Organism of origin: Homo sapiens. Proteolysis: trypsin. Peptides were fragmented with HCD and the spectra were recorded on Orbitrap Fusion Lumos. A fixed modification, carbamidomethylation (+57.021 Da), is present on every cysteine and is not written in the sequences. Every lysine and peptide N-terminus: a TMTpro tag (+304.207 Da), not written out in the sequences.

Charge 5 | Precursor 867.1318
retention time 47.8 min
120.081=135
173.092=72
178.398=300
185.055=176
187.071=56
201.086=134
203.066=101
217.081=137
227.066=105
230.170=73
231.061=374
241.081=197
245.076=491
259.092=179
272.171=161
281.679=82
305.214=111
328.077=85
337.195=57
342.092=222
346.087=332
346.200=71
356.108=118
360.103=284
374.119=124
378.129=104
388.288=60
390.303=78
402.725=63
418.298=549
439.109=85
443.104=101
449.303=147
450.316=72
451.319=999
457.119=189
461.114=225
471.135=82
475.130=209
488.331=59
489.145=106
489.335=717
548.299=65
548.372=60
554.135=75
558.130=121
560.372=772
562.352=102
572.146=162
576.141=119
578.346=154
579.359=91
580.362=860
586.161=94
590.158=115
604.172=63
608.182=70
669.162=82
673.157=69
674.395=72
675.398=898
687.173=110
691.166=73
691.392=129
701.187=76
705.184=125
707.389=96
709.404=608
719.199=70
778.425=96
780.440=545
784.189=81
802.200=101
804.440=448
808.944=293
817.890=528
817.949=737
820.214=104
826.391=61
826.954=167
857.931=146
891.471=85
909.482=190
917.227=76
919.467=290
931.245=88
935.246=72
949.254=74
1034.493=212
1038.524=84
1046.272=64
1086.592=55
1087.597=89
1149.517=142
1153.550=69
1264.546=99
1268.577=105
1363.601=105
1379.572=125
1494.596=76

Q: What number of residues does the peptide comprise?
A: 32 residues long.

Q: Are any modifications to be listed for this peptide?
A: Modifications to report: none.

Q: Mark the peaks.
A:
mz,ion
120.08,immonium F
173.09,EA-28 internal
187.07,AD internal
201.09,EA internal
203.07,DD-28 internal
217.08,DE-28 internal
227.07,DE-18 internal
231.06,DD internal
241.08,EE-18 internal
245.08,DE internal
259.09,EE internal
281.68,y2-18^2+
305.21,whole tag
342.09,DED-18 internal
346.09,DDD internal
346.20,y3-18^2+
356.11,DEE-18 internal
360.10,DED internal
374.12,DEE internal
378.13,DDF internal
390.30,a1
418.30,b1
451.32,y1
461.11,DDDD internal
475.13,DEDD internal
489.15,DDEE internal
489.34,b2
560.37,b3
562.35,y2-18
580.36,y2
675.40,b4
691.39,y3-18
709.40,y3
780.44,y4
804.44,b5
891.47,y5-18
909.48,y5
919.47,b6
1034.49,b7
1038.52,y6
1149.52,b8
1153.55,y7
1264.55,b9
1268.58,y8
1379.57,b10
1494.60,b11

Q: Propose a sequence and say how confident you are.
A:
* LAADEDDDDDDEEDDDEDDDDDDFDDEEAEEK 99%

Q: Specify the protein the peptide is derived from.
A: Nucleophosmin (NPM1, P06748), residues 158 to 189.